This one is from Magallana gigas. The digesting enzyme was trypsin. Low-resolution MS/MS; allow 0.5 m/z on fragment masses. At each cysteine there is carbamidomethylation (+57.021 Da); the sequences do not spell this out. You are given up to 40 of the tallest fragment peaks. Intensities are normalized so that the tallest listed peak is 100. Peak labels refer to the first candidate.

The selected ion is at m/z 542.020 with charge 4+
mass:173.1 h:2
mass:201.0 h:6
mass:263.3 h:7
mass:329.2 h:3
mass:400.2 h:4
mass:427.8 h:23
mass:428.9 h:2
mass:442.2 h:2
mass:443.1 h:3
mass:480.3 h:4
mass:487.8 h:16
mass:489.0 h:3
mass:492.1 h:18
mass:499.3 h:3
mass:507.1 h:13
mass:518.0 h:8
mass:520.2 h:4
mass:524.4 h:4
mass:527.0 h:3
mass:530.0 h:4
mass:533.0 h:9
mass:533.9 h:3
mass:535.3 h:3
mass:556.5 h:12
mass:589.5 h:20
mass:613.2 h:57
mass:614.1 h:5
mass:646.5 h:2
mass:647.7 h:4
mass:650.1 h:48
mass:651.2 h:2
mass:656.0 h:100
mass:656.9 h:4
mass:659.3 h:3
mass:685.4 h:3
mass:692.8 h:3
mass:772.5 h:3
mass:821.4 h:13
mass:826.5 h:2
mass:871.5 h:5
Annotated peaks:
y4	492.1
y7^2+	427.8
y14^3+	556.5
y15^3+	589.5
y16^3+	613.2
b2	201.0
b3	329.2
b4	400.2
b5	499.3
a2	173.1
y17^3+ or b12^2+	656.0
Proposed peptide: AEQAVDLLSLRDPQHDSDR 99%
Monoisotopic mass: 2164.0509 Da
Share of listed intensity explained: 57%